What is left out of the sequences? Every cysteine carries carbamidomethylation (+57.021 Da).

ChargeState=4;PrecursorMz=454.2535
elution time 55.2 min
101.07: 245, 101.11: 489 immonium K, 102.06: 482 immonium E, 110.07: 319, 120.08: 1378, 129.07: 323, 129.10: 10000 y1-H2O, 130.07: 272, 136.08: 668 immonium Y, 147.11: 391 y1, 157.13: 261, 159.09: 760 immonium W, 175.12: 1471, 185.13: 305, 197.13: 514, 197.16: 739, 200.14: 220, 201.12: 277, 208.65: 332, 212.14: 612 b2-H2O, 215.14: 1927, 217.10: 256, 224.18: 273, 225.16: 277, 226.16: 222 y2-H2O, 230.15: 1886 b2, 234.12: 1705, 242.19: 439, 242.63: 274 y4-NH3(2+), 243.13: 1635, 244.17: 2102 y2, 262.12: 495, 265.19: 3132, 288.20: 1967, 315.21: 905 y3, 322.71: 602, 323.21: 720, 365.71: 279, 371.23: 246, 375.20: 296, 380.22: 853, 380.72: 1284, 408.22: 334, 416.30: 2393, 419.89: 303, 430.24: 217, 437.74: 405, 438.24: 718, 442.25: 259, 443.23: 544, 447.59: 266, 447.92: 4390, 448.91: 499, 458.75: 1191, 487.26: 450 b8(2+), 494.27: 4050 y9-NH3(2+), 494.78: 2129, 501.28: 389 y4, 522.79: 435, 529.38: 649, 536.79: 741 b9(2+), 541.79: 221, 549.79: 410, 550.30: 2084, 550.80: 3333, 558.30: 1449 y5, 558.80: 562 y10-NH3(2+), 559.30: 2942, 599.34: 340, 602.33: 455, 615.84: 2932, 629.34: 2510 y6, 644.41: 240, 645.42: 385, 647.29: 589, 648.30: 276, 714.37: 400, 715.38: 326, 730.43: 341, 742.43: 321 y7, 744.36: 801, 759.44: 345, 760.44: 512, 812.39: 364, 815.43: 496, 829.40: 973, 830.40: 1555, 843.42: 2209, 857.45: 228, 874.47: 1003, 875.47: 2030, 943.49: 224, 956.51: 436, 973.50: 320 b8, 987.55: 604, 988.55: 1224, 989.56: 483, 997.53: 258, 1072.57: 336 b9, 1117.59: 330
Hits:
1. TKPPKEEYVIAGWAPK, probability 99%
Calculated monoisotopic mass: 1812.9774 Da; Precursor mass error: +4.1 ppm; Share of listed intensity explained: 31%; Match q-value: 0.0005; Residues whose order the peaks leave open: T1-K2, P3-Y8
Looks chimeric with: KLEIDDDLKLR, charge 3, m/z 453.26; its peaks: 175.12 -> y1, 242.19 -> b2, 288.20 -> y2, 371.23 -> b3, 416.30 -> y3, 529.38 -> y4, 599.34 -> b5, 644.41 -> y5, 714.37 -> b6, 759.44 -> y6, 829.40 -> b7, 874.47 -> y7, 987.55 -> y8

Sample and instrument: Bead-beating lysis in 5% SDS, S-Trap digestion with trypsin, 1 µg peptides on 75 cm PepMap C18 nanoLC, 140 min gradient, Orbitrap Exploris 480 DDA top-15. The sample: material: tempeh; extract: SDS lysate, S-Trap tryptic peptides. The proteins were cleaved with trypsin. Spectra from Orbitrap Exploris 480, fragmentation method HCD.